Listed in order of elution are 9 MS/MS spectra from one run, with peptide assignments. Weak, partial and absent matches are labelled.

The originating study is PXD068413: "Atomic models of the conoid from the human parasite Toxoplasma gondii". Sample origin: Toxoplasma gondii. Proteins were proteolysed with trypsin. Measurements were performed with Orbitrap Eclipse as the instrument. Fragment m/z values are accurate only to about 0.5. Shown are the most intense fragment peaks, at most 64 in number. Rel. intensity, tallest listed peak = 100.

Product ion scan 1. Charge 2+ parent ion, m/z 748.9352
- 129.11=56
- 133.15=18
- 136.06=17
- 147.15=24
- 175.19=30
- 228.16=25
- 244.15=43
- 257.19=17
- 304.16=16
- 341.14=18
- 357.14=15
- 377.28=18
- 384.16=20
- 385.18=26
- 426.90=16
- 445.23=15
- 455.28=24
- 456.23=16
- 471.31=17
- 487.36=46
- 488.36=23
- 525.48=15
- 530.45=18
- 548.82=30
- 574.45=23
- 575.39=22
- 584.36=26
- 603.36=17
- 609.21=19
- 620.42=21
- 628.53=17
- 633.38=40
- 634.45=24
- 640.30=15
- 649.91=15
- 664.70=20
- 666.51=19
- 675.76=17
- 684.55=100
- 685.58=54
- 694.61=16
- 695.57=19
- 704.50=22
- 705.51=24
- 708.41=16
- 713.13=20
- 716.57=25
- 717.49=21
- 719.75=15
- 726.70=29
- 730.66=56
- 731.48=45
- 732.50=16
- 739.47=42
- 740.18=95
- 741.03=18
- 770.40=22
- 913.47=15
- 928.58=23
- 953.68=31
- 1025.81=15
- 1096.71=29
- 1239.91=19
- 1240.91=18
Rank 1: QQSGAAGGLVGVVKPK via the M+1 peak
Confidence in the match: very strong
Alternatives: none close
Chemical formula: C65H114N20O20
Cleavages seen: 7 of 15
Order taken from the database: S3-A6, G7-L9, V10-V12, V13-K14
Assigned peaks:
- 129.11=56 y1-H2O+
- 133.15=18 ?
- 136.06=17 ?
- 147.15=24 y1+
- 175.19=30 ?
- 228.16=25 ?
- 244.15=43 y2+
- 257.19=17 b2+
- 304.16=16 ?
- 341.14=18 ?
- 357.14=15 ?
- 377.28=18 ?
- 384.16=20 b4-NH3+
- 385.18=26 ?
- 426.90=16 ?
- 445.23=15 ?
- 455.28=24 b5-NH3+
- 456.23=16 ?
- 471.31=17 y4+
- 487.36=46 ?
- 488.36=23 ?
- 525.48=15 ?
- 530.45=18 ?
- 548.82=30 ?
- 574.45=23 ?
- 575.39=22 ?
- 584.36=26 ?
- 603.36=17 ?
- 609.21=19 ?
- 620.42=21 y14++
- 628.53=17 ?
- 633.38=40 ?
- 634.45=24 ?
- 640.30=15 b8-NH3+
- 649.91=15 ?
- 664.70=20 ?
- 666.51=19 ?
- 675.76=17 ?
- 684.55=100 y15++
- 685.58=54 ?
- 694.61=16 ?
- 695.57=19 ?
- 704.50=22 ?
- 705.51=24 ?
- 708.41=16 ?
- 713.13=20 ?
- 716.57=25 ?
- 717.49=21 ?
- 719.75=15 ?
- 726.70=29 y7+
- 730.66=56 ?
- 731.48=45 ?
- 732.50=16 ?
- 739.47=42 precursor-H2O++
- 740.18=95 ?
- 741.03=18 ?
- 770.40=22 b9+
- 913.47=15 ?
- 928.58=23 ?
- 953.68=31 y10+
- 1025.81=15 ?
- 1096.71=29 ?
- 1239.91=19 y14+
- 1240.91=18 y14+ 13C

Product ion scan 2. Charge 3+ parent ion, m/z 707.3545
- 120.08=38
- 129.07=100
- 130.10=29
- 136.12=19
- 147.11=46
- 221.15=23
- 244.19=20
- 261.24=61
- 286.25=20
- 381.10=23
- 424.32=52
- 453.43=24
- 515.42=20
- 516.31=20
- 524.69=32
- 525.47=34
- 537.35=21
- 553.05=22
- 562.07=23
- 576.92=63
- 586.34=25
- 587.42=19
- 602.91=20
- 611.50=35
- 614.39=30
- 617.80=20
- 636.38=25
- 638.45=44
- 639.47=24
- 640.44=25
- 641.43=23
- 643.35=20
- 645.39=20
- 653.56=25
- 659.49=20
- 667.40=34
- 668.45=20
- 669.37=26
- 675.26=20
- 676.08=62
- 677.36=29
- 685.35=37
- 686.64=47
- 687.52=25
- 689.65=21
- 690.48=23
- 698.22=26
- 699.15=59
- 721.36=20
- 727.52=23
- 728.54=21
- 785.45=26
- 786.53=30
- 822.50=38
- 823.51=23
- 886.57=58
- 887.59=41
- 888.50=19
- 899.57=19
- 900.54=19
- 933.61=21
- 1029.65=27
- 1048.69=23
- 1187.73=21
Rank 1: VKKDDVTFDGQTM[Oxidation]TLYNK via the M+1 peak
Confidence in the match: very strong
Alternatives: none close
Chemical formula: C92H147N23O32S
Cleavages seen: 12 of 17
Order taken from the database: V1-D5, G10-Q11
Assigned peaks:
- 120.08=38 immonium F
- 129.07=100 ?
- 130.10=29 ?
- 136.12=19 immonium Y
- 147.11=46 y1+
- 221.15=23 ?
- 244.19=20 y2-NH3+
- 261.24=61 y2+
- 286.25=20 ?
- 381.10=23 ?
- 424.32=52 y3+
- 453.43=24 b4-H2O+
- 515.42=20 ?
- 516.31=20 ?
- 524.69=32 b9++
- 525.47=34 ?
- 537.35=21 y4+
- 553.05=22 ?
- 562.07=23 ?
- 576.92=63 ?
- 586.34=25 b5+
- 587.42=19 ?
- 602.91=20 ?
- 611.50=35 ?
- 614.39=30 ?
- 617.80=20 ?
- 636.38=25 ?
- 638.45=44 y5+
- 639.47=24 y5+ 13C
- 640.44=25 ?
- 641.43=23 ?
- 643.35=20 ?
- 645.39=20 ?
- 653.56=25 ?
- 659.49=20 ?
- 667.40=34 y11++
- 668.45=20 ?
- 669.37=26 ?
- 675.26=20 ?
- 676.08=62 ?
- 677.36=29 ?
- 685.35=37 b6+
- 686.64=47 ?
- 687.52=25 ?
- 689.65=21 ?
- 690.48=23 ?
- 698.22=26 ?
- 699.15=59 ?
- 721.36=20 ?
- 727.52=23 ?
- 728.54=21 ?
- 785.45=26 y6+
- 786.53=30 b7+
- 822.50=38 ?
- 823.51=23 ?
- 886.57=58 y7+
- 887.59=41 y7+ 13C
- 888.50=19 ?
- 899.57=19 ?
- 900.54=19 ?
- 933.61=21 b8+
- 1029.65=27 ?
- 1048.69=23 b9+
- 1187.73=21 ?

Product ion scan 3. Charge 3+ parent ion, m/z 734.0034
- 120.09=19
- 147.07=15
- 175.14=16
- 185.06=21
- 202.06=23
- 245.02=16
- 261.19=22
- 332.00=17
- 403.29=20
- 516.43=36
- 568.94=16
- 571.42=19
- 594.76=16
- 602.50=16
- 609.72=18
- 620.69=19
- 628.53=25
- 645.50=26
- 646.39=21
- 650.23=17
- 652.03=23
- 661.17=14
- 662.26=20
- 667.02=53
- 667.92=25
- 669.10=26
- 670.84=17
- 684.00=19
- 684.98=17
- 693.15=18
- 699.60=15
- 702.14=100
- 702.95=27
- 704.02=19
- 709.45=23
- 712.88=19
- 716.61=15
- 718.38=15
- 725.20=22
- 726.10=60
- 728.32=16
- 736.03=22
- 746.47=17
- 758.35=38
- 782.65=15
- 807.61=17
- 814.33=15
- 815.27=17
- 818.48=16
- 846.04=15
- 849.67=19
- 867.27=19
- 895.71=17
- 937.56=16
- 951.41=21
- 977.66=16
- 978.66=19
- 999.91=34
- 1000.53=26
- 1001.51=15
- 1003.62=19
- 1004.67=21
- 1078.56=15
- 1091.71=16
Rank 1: SNPDSAIFM[Oxidation]EDTETEVNRK via the M+1 peak
Confidence in the match: very strong
Alternatives: none close
Chemical formula: C90H143N25O37S
Cleavages seen: 6 of 18
Order taken from the database: S1-N2, P3-E10, D11-E13, V16-R18
Assigned peaks:
- 120.09=19 immonium F
- 147.07=15 y1+
- 175.14=16 ?
- 185.06=21 b2-NH3+
- 202.06=23 b2+
- 245.02=16 ?
- 261.19=22 ?
- 332.00=17 ?
- 403.29=20 ?
- 516.43=36 y4+
- 568.94=16 ?
- 571.42=19 ?
- 594.76=16 ?
- 602.50=16 ?
- 609.72=18 ?
- 620.69=19 ?
- 628.53=25 ?
- 645.50=26 y5+
- 646.39=21 ?
- 650.23=17 ?
- 652.03=23 ?
- 661.17=14 ?
- 662.26=20 ?
- 667.02=53 y17+++
- 667.92=25 ?
- 669.10=26 ?
- 670.84=17 ?
- 684.00=19 ?
- 684.98=17 ?
- 693.15=18 ?
- 699.60=15 ?
- 702.14=100 ?
- 702.95=27 ?
- 704.02=19 ?
- 709.45=23 ?
- 712.88=19 ?
- 716.61=15 ?
- 718.38=15 ?
- 725.20=22 ?
- 726.10=60 ?
- 728.32=16 ?
- 736.03=22 ?
- 746.47=17 y6+
- 758.35=38 ?
- 782.65=15 ?
- 807.61=17 ?
- 814.33=15 y13++ or b8-H2O+
- 815.27=17 ?
- 818.48=16 ?
- 846.04=15 ?
- 849.67=19 ?
- 867.27=19 ?
- 895.71=17 ?
- 937.56=16 ?
- 951.41=21 ?
- 977.66=16 ?
- 978.66=19 ?
- 999.91=34 y17++
- 1000.53=26 ?
- 1001.51=15 ?
- 1003.62=19 ?
- 1004.67=21 ?
- 1078.56=15 ?
- 1091.71=16 y9+

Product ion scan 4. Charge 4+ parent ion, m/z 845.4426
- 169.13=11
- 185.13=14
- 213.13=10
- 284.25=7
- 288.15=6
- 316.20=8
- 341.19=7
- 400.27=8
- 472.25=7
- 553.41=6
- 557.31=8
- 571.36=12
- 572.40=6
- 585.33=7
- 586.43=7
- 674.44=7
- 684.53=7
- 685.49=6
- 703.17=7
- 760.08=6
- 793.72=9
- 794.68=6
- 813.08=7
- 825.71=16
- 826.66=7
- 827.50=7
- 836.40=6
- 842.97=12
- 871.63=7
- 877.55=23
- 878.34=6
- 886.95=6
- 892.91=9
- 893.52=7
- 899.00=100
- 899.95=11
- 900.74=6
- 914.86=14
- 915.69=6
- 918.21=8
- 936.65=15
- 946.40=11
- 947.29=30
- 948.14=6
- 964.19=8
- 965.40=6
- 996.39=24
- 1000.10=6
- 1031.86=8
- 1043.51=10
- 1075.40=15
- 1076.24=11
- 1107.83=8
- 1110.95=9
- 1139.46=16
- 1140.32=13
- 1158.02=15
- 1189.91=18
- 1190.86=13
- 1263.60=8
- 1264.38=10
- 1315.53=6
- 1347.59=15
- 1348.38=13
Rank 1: LVAESALPAFTGASAVGGQPHM[Oxidation]VDKVNQGKPAGR via the M+2 peak
Confidence in the match: weak
Alternatives: LVAESALPAFTGASAVGGQ[Deamidated]PHM[Oxidation]VDKVNQGKPAGR via the M+1 peak (very weak); LVAESALPAFTGASAVGGQPHM[Oxidation]VDKVN[Deamidated]QGKPAGR via the M+1 peak (very weak)
A deamidated peptide is hard to tell from a heavier isotope of the unmodified one.
Assigned peaks, taking the likeliest candidate:
- 169.13=11 ?
- 185.13=14 a2+
- 213.13=10 b2+
- 284.25=7 b3+
- 288.15=6 ?
- 316.20=8 ?
- 341.19=7 ?
- 400.27=8 y4+
- 472.25=7 ?
- 553.41=6 b6-H2O+
- 557.31=8 ?
- 571.36=12 b6+
- 572.40=6 b6+ 13C
- 585.33=7 ?
- 586.43=7 ?
- 674.44=7 ?
- 684.53=7 b7+
- 685.49=6 ?
- 703.17=7 ?
- 760.08=6 ?
- 793.72=9 y24+++
- 794.68=6 ?
- 813.08=7 ?
- 825.71=16 y15++
- 826.66=7 ?
- 827.50=7 y8+
- 836.40=6 ?
- 842.97=12 ?
- 871.63=7 ?
- 877.55=23 ?
- 878.34=6 ?
- 886.95=6 ?
- 892.91=9 ?
- 893.52=7 ?
- 899.00=100 ?
- 899.95=11 ?
- 900.74=6 ?
- 914.86=14 ?
- 915.69=6 ?
- 918.21=8 y17++
- 936.65=15 ?
- 946.40=11 y18++
- 947.29=30 ?
- 948.14=6 ?
- 964.19=8 ?
- 965.40=6 ?
- 996.39=24 y19++
- 1000.10=6 ?
- 1031.86=8 ?
- 1043.51=10 ?
- 1075.40=15 y21++
- 1076.24=11 ?
- 1107.83=8 ?
- 1110.95=9 y22++
- 1139.46=16 y23++
- 1140.32=13 ?
- 1158.02=15 ?
- 1189.91=18 y24++
- 1190.86=13 ?
- 1263.60=8 y25++
- 1264.38=10 ?
- 1315.53=6 b14+
- 1347.59=15 y27++
- 1348.38=13 ?

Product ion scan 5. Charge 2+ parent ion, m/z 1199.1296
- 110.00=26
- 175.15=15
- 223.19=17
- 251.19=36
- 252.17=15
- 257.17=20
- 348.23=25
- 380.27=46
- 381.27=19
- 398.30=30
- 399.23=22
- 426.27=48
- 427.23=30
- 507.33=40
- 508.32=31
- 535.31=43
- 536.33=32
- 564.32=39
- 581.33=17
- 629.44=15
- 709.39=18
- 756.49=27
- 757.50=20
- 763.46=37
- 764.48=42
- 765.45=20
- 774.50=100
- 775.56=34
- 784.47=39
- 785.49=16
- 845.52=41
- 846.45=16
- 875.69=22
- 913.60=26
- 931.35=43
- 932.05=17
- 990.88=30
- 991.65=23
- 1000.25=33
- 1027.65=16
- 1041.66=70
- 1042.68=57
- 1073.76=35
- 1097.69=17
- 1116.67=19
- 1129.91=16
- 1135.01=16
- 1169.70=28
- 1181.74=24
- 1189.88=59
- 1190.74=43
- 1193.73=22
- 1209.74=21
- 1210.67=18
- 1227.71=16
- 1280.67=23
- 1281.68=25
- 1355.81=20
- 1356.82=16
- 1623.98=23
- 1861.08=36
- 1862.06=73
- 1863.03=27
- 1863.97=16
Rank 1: VGFETIHENSIKPVAPLSENSK via the M+1 peak
Confidence in the match: very strong
Alternatives: none close
Chemical formula: C106H170N28O35
Cleavages seen: 11 of 21
Order taken from the database: V1-T5, S10-I11, P13-V14, P16-L17, S18-E19, N20-K22
Assigned peaks:
- 110.00=26 immonium H
- 175.15=15 ?
- 223.19=17 ?
- 251.19=36 ?
- 252.17=15 ?
- 257.17=20 ?
- 348.23=25 y3+
- 380.27=46 ?
- 381.27=19 ?
- 398.30=30 ?
- 399.23=22 ?
- 426.27=48 ?
- 427.23=30 ?
- 507.33=40 ?
- 508.32=31 ?
- 535.31=43 ?
- 536.33=32 ?
- 564.32=39 y5+
- 581.33=17 ?
- 629.44=15 b6-H2O+
- 709.39=18 ?
- 756.49=27 a7+ or y7-H2O+
- 757.50=20 ?
- 763.46=37 ?
- 764.48=42 ?
- 765.45=20 ?
- 774.50=100 y7+
- 775.56=34 y7+ 13C
- 784.47=39 b7+
- 785.49=16 b7+ 13C
- 845.52=41 y8+
- 846.45=16 y8+ 13C
- 875.69=22 y16++
- 913.60=26 b8+
- 931.35=43 ?
- 932.05=17 y17++
- 990.88=30 ?
- 991.65=23 ?
- 1000.25=33 ?
- 1027.65=16 b9+
- 1041.66=70 y10+
- 1042.68=57 y10+ 13C
- 1073.76=35 ?
- 1097.69=17 b10-NH3+
- 1116.67=19 ?
- 1129.91=16 ?
- 1135.01=16 ?
- 1169.70=28 y11+
- 1181.74=24 ?
- 1189.88=59 precursor-H2O++
- 1190.74=43 ?
- 1193.73=22 ?
- 1209.74=21 b11-H2O+
- 1210.67=18 ?
- 1227.71=16 b11+
- 1280.67=23 ?
- 1281.68=25 ?
- 1355.81=20 b12+
- 1356.82=16 b12+ 13C
- 1623.98=23 ?
- 1861.08=36 ?
- 1862.06=73 ?
- 1863.03=27 y17+
- 1863.97=16 y17+ 13C

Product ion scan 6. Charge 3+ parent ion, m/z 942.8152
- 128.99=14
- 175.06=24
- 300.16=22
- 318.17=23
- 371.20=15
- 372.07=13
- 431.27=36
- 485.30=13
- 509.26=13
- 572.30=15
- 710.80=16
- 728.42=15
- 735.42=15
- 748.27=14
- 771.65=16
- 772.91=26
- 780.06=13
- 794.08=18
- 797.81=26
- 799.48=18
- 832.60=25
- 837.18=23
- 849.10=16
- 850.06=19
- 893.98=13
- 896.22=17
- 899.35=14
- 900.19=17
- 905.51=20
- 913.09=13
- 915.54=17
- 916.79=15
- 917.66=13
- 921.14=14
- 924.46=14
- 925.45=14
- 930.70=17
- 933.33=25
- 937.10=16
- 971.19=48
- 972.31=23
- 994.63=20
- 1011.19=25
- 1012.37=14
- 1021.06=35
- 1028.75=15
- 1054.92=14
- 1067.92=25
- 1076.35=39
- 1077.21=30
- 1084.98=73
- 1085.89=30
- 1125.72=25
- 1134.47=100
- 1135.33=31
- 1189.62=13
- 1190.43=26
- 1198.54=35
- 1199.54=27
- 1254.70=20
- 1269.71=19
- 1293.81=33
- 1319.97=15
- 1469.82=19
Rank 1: TSELQVQVEDVKAEATQHTEGLEKR via the M+1 peak
Confidence in the match: very strong
Alternatives: none close
Chemical formula: C118H197N35O45
Cleavages seen: 10 of 24
Order taken from the database: T1-E3, Q7-V8, E9-D10, V11-K12, A13-E14, A15-H18, T19-K24
Assigned peaks:
- 128.99=14 ?
- 175.06=24 y1+
- 300.16=22 b3-H2O+
- 318.17=23 b3+
- 371.20=15 ?
- 372.07=13 ?
- 431.27=36 b4+
- 485.30=13 ?
- 509.26=13 ?
- 572.30=15 ?
- 710.80=16 ?
- 728.42=15 ?
- 735.42=15 y13++
- 748.27=14 ?
- 771.65=16 ?
- 772.91=26 ?
- 780.06=13 ?
- 794.08=18 ?
- 797.81=26 ?
- 799.48=18 y14++ or y21+++
- 832.60=25 y7+
- 837.18=23 y22+++
- 849.10=16 y15++
- 850.06=19 ?
- 893.98=13 ?
- 896.22=17 ?
- 899.35=14 ?
- 900.19=17 ?
- 905.51=20 ?
- 913.09=13 ?
- 915.54=17 ?
- 916.79=15 ?
- 917.66=13 ?
- 921.14=14 ?
- 924.46=14 ?
- 925.45=14 ?
- 930.70=17 ?
- 933.33=25 ?
- 937.10=16 ?
- 971.19=48 y17++
- 972.31=23 ?
- 994.63=20 ?
- 1011.19=25 ?
- 1012.37=14 ?
- 1021.06=35 ?
- 1028.75=15 ?
- 1054.92=14 ?
- 1067.92=25 ?
- 1076.35=39 ?
- 1077.21=30 ?
- 1084.98=73 y19++
- 1085.89=30 ?
- 1125.72=25 ?
- 1134.47=100 y20++
- 1135.33=31 ?
- 1189.62=13 ?
- 1190.43=26 ?
- 1198.54=35 y10+ or y21++
- 1199.54=27 ?
- 1254.70=20 y22++
- 1269.71=19 y11+
- 1293.81=33 ?
- 1319.97=15 ?
- 1469.82=19 y13+

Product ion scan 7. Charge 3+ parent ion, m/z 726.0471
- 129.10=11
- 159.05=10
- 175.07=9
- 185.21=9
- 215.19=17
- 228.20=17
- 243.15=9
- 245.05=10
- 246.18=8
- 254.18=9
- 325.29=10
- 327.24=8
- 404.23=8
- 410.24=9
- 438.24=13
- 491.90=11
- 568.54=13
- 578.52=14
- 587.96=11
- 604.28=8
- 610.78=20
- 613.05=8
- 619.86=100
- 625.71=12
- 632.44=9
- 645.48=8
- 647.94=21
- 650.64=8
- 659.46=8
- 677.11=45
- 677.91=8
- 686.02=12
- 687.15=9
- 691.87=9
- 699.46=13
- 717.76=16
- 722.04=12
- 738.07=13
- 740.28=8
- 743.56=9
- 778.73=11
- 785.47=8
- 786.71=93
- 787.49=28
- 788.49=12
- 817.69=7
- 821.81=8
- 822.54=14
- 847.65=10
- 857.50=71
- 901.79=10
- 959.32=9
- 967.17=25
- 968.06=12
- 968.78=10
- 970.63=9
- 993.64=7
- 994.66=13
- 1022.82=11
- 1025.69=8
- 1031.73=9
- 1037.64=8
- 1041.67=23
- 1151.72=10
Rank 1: VQM[Oxidation]SAAPPNLYQQVIDKTR via the M+1 peak
Confidence in the match: very strong
Alternatives: none close
Chemical formula: C94H155N27O30S
Cleavages seen: 8 of 18
Order taken from the database: V1-Q2, M3-S4, P8-L10, Y11-D16, K17-T18
Assigned peaks:
- 129.10=11 ?
- 159.05=10 ?
- 175.07=9 y1+
- 185.21=9 ?
- 215.19=17 ?
- 228.20=17 b2+
- 243.15=9 ?
- 245.05=10 ?
- 246.18=8 ?
- 254.18=9 ?
- 325.29=10 ?
- 327.24=8 ?
- 404.23=8 y3+
- 410.24=9 ?
- 438.24=13 ?
- 491.90=11 ?
- 568.54=13 ?
- 578.52=14 ?
- 587.96=11 ?
- 604.28=8 b6+
- 610.78=20 ?
- 613.05=8 ?
- 619.86=100 ?
- 625.71=12 ?
- 632.44=9 y5+ or y10++
- 645.48=8 ?
- 647.94=21 ?
- 650.64=8 ?
- 659.46=8 ?
- 677.11=45 ?
- 677.91=8 ?
- 686.02=12 ?
- 687.15=9 ?
- 691.87=9 ?
- 699.46=13 ?
- 717.76=16 ?
- 722.04=12 ?
- 738.07=13 y12++
- 740.28=8 ?
- 743.56=9 ?
- 778.73=11 ?
- 785.47=8 ?
- 786.71=93 y13++
- 787.49=28 ?
- 788.49=12 ?
- 817.69=7 ?
- 821.81=8 y14++
- 822.54=14 ?
- 847.65=10 ?
- 857.50=71 y15++
- 901.79=10 ?
- 959.32=9 ?
- 967.17=25 ?
- 968.06=12 ?
- 968.78=10 ?
- 970.63=9 ?
- 993.64=7 ?
- 994.66=13 ?
- 1022.82=11 ?
- 1025.69=8 b10+
- 1031.73=9 ?
- 1037.64=8 ?
- 1041.67=23 ?
- 1151.72=10 ?

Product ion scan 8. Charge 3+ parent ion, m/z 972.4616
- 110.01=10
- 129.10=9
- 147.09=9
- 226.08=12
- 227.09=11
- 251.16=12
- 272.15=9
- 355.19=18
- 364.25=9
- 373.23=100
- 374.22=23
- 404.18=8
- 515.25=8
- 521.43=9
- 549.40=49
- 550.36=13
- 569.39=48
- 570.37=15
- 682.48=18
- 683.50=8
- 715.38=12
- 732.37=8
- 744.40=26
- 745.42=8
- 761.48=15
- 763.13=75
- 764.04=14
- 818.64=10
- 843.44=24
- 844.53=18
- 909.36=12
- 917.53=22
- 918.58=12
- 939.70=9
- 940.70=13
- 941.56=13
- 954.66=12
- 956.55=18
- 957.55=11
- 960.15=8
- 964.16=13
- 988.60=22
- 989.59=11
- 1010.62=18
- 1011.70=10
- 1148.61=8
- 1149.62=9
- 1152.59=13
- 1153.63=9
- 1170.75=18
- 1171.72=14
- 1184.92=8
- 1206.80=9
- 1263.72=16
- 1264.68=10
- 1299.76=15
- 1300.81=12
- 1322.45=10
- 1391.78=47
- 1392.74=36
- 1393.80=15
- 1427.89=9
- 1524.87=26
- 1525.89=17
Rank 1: HLLGQPN[Deamidated]GVAC[Carbamidomethyl]DQPGAEC[Carbamidomethyl]GGDVLPVPEK
Confidence in the match: strong
Alternatives: none close
Chemical formula: C123H195N35O43S2
Cleavages seen: 16 of 27
Order taken from the database: H1-L2, G4-Q5, P6-N7, G8-V9, D12-Q13, G15-A16, G19-V22, P24-V25, P26-E27
Assigned peaks:
- 110.01=10 ?
- 129.10=9 y1-H2O+
- 147.09=9 y1+
- 226.08=12 ?
- 227.09=11 ?
- 251.16=12 b2+
- 272.15=9 ?
- 355.19=18 ?
- 364.25=9 b3+
- 373.23=100 y3+
- 374.22=23 y3+ 13C
- 404.18=8 b4-NH3+
- 515.25=8 ?
- 521.43=9 a5+
- 549.40=49 b5+
- 550.36=13 b5+ 13C
- 569.39=48 y5+
- 570.37=15 y5+ 13C
- 682.48=18 y6+
- 683.50=8 y6+ 13C
- 715.38=12 ?
- 732.37=8 ?
- 744.40=26 b7-NH3+
- 745.42=8 b7-NH3+ 13C
- 761.48=15 b7+
- 763.13=75 y15++
- 764.04=14 ?
- 818.64=10 b8+ or y16-NH3++
- 843.44=24 ?
- 844.53=18 ?
- 909.36=12 ?
- 917.53=22 b9+
- 918.58=12 b9+ 13C
- 939.70=9 ?
- 940.70=13 ?
- 941.56=13 ?
- 954.66=12 ?
- 956.55=18 ?
- 957.55=11 ?
- 960.15=8 ?
- 964.16=13 ?
- 988.60=22 b10+
- 989.59=11 b10+ 13C
- 1010.62=18 y10+
- 1011.70=10 y10+ 13C
- 1148.61=8 b11+
- 1149.62=9 ?
- 1152.59=13 ?
- 1153.63=9 ?
- 1170.75=18 y11+
- 1171.72=14 y11+ 13C
- 1184.92=8 ?
- 1206.80=9 ?
- 1263.72=16 ?
- 1264.68=10 ?
- 1299.76=15 y12+
- 1300.81=12 y12+ 13C
- 1322.45=10 ?
- 1391.78=47 b13+
- 1392.74=36 b13+ 13C
- 1393.80=15 ?
- 1427.89=9 y14+
- 1524.87=26 y15+
- 1525.89=17 y15+ 13C

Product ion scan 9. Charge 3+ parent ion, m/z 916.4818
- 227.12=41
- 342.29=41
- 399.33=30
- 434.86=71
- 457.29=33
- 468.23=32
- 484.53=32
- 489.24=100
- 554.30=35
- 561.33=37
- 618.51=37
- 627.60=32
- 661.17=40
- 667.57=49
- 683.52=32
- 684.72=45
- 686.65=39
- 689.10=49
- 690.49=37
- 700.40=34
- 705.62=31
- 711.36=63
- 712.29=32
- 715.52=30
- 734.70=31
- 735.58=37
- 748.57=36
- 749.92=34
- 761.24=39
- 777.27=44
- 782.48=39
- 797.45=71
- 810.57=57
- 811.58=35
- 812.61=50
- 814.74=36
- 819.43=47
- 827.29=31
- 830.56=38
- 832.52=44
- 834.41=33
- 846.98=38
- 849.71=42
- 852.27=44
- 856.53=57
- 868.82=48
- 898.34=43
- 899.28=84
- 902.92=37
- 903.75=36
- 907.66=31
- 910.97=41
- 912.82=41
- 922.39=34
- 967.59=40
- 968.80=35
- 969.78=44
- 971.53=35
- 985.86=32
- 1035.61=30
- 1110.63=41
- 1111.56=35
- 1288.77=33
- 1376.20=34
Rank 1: HHQAPILAVATNLQDTLLVSADSM[Oxidation]GK via the M+1 peak
Confidence in the match: weak
Alternatives: none close
Assigned peaks:
- 227.12=41 ?
- 342.29=41 ?
- 399.33=30 ?
- 434.86=71 ?
- 457.29=33 ?
- 468.23=32 ?
- 484.53=32 b9++
- 489.24=100 ?
- 554.30=35 ?
- 561.33=37 ?
- 618.51=37 ?
- 627.60=32 ?
- 661.17=40 ?
- 667.57=49 ?
- 683.52=32 ?
- 684.72=45 ?
- 686.65=39 ?
- 689.10=49 ?
- 690.49=37 ?
- 700.40=34 ?
- 705.62=31 ?
- 711.36=63 y7+
- 712.29=32 y7+ 13C
- 715.52=30 ?
- 734.70=31 ?
- 735.58=37 ?
- 748.57=36 ?
- 749.92=34 ?
- 761.24=39 ?
- 777.27=44 ?
- 782.48=39 ?
- 797.45=71 ?
- 810.57=57 y8+
- 811.58=35 y8+ 13C
- 812.61=50 ?
- 814.74=36 ?
- 819.43=47 ?
- 827.29=31 ?
- 830.56=38 ?
- 832.52=44 ?
- 834.41=33 ?
- 846.98=38 ?
- 849.71=42 ?
- 852.27=44 ?
- 856.53=57 ?
- 868.82=48 ?
- 898.34=43 ?
- 899.28=84 ?
- 902.92=37 ?
- 903.75=36 ?
- 907.66=31 ?
- 910.97=41 ?
- 912.82=41 b17++
- 922.39=34 ?
- 967.59=40 b9+
- 968.80=35 ?
- 969.78=44 ?
- 971.53=35 ?
- 985.86=32 ?
- 1035.61=30 ?
- 1110.63=41 ?
- 1111.56=35 ?
- 1288.77=33 ?
- 1376.20=34 ?